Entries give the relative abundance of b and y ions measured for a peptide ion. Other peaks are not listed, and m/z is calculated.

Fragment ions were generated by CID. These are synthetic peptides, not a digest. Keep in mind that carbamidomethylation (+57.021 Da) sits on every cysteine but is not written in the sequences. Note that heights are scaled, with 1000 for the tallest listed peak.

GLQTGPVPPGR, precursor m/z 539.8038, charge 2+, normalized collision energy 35
171.113 [4] [b2]
175.119 [11] [y1]
232.140 [5] [y2]
263.161 [3] [y5 2+]
299.171 [36] [b3]
329.193 [45] [y3]
340.198 [2] [y7 2+]
400.219 [64] [b4]
426.246 [1000] [y4]
454.751 [98] [y9 2+]
457.241 [190] [b5]
511.293 [29] [y10 2+]
525.314 [19] [y5]
554.293 [5] [b6]
622.367 [367] [y6]
653.362 [557] [b7]
679.389 [122] [y7]
750.414 [15] [b8]
780.436 [118] [y8]
847.467 [6] [b9]
904.489 [8] [b10]
908.495 [13] [y9]
1021.579 [1] [y10]

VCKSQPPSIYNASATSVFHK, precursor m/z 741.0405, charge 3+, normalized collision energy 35
216.124 [5] [y3 2+]
238.120 [1] [b4 2+]
260.106 [43] [b2]
284.172 [35] [y2]
302.150 [5] [b5 2+]
309.174 [9] [y5 2+]
350.676 [9] [b6 2+]
388.201 [30] [b3]
395.216 [21] [y7 2+]
399.202 [6] [b7 2+]
431.240 [57] [y3]
438.732 [22] [y8 2+]
474.251 [28] [y9 2+]
475.233 [37] [b4]
499.260 [20] [b9 2+]
530.309 [41] [y4]
531.272 [60] [y10 2+]
580.792 [28] [b10 2+]
603.292 [266] [b5]
612.804 [96] [y11 2+]
617.341 [77] [y5]
637.814 [33] [b11 2+]
669.346 [31] [y12 2+]
673.332 [147] [b12 2+]
700.345 [124] [b6]
716.848 [55] [b13 2+]
718.388 [191] [y6]
752.367 [35] [b14 2+]
761.388 [44] [y14 2+]
789.425 [115] [y7]
797.397 [6] [b7]
802.891 [33] [b15 2+]
809.915 [1000] [y15 2+]
846.406 [33] [b16 2+]
873.944 [25] [y16 2+]
876.457 [226] [y8]
884.429 [46] [b8]
895.941 [21] [b17 2+]
917.460 [251] [y17 2+]
947.495 [128] [y9]
969.475 [38] [b18 2+]
981.508 [257] [y18 2+]
997.514 [72] [b9]
1038.004 [81] [b19 2+]
1061.523 [92] [y19 2+]
1061.537 [92] [y10]
1160.577 [22] [b10]
1224.601 [42] [y11]
1274.620 [8] [b11]
1345.657 [9] [b12]
1424.717 [5] [y13]
1503.726 [1] [b14]
1521.770 [3] [y14]
1618.822 [3] [y15]

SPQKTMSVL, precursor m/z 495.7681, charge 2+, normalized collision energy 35
185.092 [123] [b2]
221.126 [1] [b4 2+]
231.170 [178] [y2]
313.151 [41] [b3]
318.202 [104] [y3]
337.171 [38] [b6 2+]
339.696 [11] [y6 2+]
380.687 [143] [b7 2+]
403.726 [367] [y7 2+]
430.221 [962] [b8 2+]
441.246 [188] [b4]
449.243 [80] [y4]
452.252 [758] [y8 2+]
542.293 [82] [b5]
550.291 [65] [y5]
673.334 [284] [b6]
678.385 [304] [y6]
760.366 [476] [b7]
806.444 [276] [y7]
859.434 [1000] [b8]
903.497 [3] [y8]

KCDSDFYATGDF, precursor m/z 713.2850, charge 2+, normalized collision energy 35
281.113 [124] [y2]
289.133 [8] [b2]
338.135 [120] [y3]
377.147 [2] [b6 2+]
404.160 [22] [b3]
439.182 [386] [y4]
458.679 [13] [b7 2+]
491.192 [34] [b4]
494.197 [42] [b8 2+]
510.219 [371] [y5]
544.721 [164] [b9 2+]
573.232 [55] [b10 2+]
606.219 [129] [b5]
630.745 [703] [b11 2+]
673.283 [292] [y6]
753.287 [369] [b6]
820.351 [89] [y7]
916.351 [796] [b7]
935.378 [23] [y8]
987.388 [1000] [b8]
1022.410 [19] [y9]
1088.435 [512] [b9]
1137.437 [10] [y10]
1145.457 [161] [b10]
1260.484 [157] [b11]
1297.468 [13] [y11]

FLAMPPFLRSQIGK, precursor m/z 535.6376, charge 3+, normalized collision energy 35
159.113 [1] [y3 2+]
204.134 [1] [y2]
223.142 [1] [y4 2+]
261.160 [99] [b2]
317.218 [1] [y3]
332.197 [47] [b3]
401.251 [4] [y7 2+]
445.277 [3] [y4]
463.237 [30] [b4]
474.785 [1] [y8 2+]
523.311 [6] [y9 2+]
560.290 [1] [b5]
571.838 [170] [y10 2+]
637.358 [118] [y11 2+]
657.343 [1] [b6]
672.876 [1000] [y12 2+]
688.410 [1] [y6]
701.389 [2] [b12 2+]
729.419 [31] [y13 2+]
729.900 [31] [b13 2+]
801.494 [1] [y7]
804.411 [1] [b7]
917.495 [1] [b8]
948.562 [1] [y8]
1045.615 [1] [y9]
1142.668 [1] [y10]

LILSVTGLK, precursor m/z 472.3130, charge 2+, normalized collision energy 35
147.113 [10] [y1]
227.175 [326] [b2]
259.171 [1] [y5 2+]
260.197 [6] [y2]
317.218 [18] [y3]
340.259 [61] [b3]
359.229 [32] [y7 2+]
415.771 [18] [y8 2+]
418.266 [27] [y4]
427.292 [17] [b4]
517.334 [33] [y5]
526.360 [8] [b5]
604.366 [169] [y6]
627.408 [7] [b6]
684.429 [8] [b7]
717.451 [1000] [y7]
797.513 [10] [b8]
830.535 [15] [y8]

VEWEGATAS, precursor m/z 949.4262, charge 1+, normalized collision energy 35
278.135 [1] [y3]
349.172 [2] [y4]
406.193 [9] [y5]
415.198 [18] [b3]
535.236 [43] [y6]
544.240 [54] [b4]
601.262 [18] [b5]
672.299 [278] [b6]
721.315 [141] [y7]
773.346 [241] [b7]
844.384 [1000] [b8]
850.358 [5] [y8]

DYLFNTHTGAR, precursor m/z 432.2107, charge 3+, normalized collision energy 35
152.092 [1] [y3 2+]
175.119 [2] [y1]
202.616 [1] [y4 2+]
246.156 [1] [y2]
271.146 [3] [y5 2+]
279.098 [299] [b2]
303.178 [4] [y3]
321.670 [15] [y6 2+]
378.691 [112] [y7 2+]
392.182 [123] [b3]
404.225 [10] [y4]
446.203 [2] [b7 2+]
452.225 [1000] [y8 2+]
496.727 [1] [b8 2+]
525.238 [1] [b9 2+]
539.250 [14] [b4]
541.284 [4] [y5]
560.757 [1] [b10 2+]
590.299 [6] [y10 2+]
642.332 [4] [y6]
653.293 [2] [b5]
754.341 [1] [b6]
756.375 [3] [y7]
903.443 [1] [y8]

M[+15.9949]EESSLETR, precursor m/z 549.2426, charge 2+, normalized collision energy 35
175.119 [28] [y1]
259.650 [52] [y4 2+]
276.167 [411] [y2]
277.085 [359] [b2]
303.166 [4] [y5 2+]
405.209 [330] [y3]
406.128 [535] [b3]
411.204 [10] [y7 2+]
475.725 [10] [y8 2+]
493.160 [146] [b4]
518.293 [297] [y4]
580.192 [24] [b5]
605.325 [365] [y5]
692.357 [990] [y6]
693.276 [283] [b6]
821.400 [1000] [y7]
822.319 [381] [b7]
923.366 [31] [b8]
950.443 [88] [y8]

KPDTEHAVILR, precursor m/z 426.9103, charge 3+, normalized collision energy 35
171.095 [21] [b3 2+]
175.119 [40] [y1]
201.147 [10] [y3 2+]
226.155 [38] [b2]
250.681 [8] [y4 2+]
286.140 [23] [b5 2+]
286.200 [23] [y5 2+]
288.203 [54] [y2]
341.182 [111] [b3]
354.669 [562] [b6 2+]
354.729 [562] [y6 2+]
390.188 [225] [b7 2+]
401.287 [268] [y3]
419.251 [15] [y7 2+]
439.722 [65] [b8 2+]
442.230 [8] [b4]
469.775 [165] [y8 2+]
496.264 [25] [b9 2+]
500.355 [383] [y4]
527.288 [213] [y9 2+]
571.272 [383] [b5]
571.393 [383] [y5]
575.814 [1000] [y10 2+]
708.331 [66] [b6]
708.452 [66] [y6]
779.368 [8] [b7]
837.494 [9] [y7]
878.437 [1] [b8]
938.542 [9] [y8]
991.521 [1] [b9]
1053.569 [3] [y9]